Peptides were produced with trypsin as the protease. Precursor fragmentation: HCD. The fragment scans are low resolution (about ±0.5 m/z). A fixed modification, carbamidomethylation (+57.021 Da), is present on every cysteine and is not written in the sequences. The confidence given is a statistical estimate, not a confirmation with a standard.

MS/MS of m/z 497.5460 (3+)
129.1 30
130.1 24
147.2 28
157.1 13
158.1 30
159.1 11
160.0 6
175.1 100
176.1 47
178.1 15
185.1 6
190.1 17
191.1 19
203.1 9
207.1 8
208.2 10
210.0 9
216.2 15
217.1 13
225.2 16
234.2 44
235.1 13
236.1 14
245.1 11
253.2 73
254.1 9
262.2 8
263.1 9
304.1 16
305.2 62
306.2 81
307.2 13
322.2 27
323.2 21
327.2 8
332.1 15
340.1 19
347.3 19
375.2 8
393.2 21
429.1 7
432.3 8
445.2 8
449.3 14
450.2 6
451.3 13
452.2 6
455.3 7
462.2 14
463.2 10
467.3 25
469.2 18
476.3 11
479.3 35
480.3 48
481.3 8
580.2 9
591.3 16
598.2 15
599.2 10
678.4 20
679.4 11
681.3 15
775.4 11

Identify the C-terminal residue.
Lysine, K.

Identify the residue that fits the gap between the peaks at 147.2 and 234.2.
Spacing 87.0 -> serine (S), residue mass 87.0.

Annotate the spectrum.
y1-H2O	129.1
y1	147.2
y2-H2O	216.2
a2	225.2
y2	234.2
b2	253.2
b3-H2O	322.2
b3 or y6(2+)	340.1
y3	347.3
b4	469.2
y4	476.3
b5-H2O	580.2
y5	591.3
b5	598.2
y6	678.4
y6 13C	679.4
b6-H2O	681.3
y7-NH3	775.4

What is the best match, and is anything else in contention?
{"DHSEETNSDELSK": "99%"}